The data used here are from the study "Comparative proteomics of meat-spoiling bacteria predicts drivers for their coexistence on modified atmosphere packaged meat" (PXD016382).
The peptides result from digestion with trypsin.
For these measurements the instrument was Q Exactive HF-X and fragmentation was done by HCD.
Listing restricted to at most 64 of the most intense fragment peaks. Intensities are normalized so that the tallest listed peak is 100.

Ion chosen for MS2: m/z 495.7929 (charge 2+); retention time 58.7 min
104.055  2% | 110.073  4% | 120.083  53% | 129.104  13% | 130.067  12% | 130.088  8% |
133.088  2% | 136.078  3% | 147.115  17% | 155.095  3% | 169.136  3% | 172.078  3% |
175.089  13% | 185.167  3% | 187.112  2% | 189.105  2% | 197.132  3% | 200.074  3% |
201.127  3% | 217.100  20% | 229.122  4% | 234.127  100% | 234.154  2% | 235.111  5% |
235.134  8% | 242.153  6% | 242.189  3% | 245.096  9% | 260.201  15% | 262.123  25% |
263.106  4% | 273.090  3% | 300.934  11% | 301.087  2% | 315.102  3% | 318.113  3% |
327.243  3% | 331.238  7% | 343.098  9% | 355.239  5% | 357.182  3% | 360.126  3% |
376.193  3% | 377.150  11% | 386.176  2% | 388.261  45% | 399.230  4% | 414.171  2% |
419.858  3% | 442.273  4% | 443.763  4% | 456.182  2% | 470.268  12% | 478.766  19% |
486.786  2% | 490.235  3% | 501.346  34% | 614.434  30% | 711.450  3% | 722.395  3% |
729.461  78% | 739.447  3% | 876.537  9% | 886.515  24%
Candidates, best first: {"NFDLLGALK": 0.99}
Intensity explained: 72%
Bond coverage: 8 of 8
Source protein: fructokinase (CNY62_00330, A0A1D2LYI5)
Residues: 84-92
Organism: Brochothrix thermosphacta
Precursor neutral mass: 989.571 Da
Fragment ions:
imm. F 120.08
y1-H2O 129.10
y1-NH3 130.09
y1 147.12
internal-DL-CO 201.13
internal-DL 229.12
a2 234.13
internal-FD-CO 235.11
internal-LGA 242.15
y2-H2O 242.19
b2-NH3 245.10
y2 260.20
b2 262.12
internal-FD 263.11
y3 331.24
internal-LLGA 355.24
b3-NH3 360.13
internal-FDL 376.19
b3 377.15
y4 388.26
internal-DLLG 399.23
prec-H2O++ 486.79
b4 490.24
y5 501.35
y6 614.43
y7-H2O 711.45
y7 729.46
y8 876.54